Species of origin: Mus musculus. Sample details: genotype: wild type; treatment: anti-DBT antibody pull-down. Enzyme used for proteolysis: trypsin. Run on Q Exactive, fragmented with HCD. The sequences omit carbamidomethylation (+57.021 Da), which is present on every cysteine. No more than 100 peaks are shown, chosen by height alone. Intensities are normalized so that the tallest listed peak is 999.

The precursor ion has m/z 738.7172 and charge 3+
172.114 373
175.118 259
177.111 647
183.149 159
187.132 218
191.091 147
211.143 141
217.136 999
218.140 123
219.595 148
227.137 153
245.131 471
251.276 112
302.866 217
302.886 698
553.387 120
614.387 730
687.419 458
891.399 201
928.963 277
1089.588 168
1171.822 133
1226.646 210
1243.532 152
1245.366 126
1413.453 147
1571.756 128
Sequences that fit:
1. MLISSEDVLHSW[+31.9898]AVPSLGLK	35%
Assignments: y6 at 614.387 | y10 at 1089.588 | y11 at 1226.646 | y17^2+ at 928.963 | b2 at 245.131 | a2 at 217.136 | a2 isotope at 218.140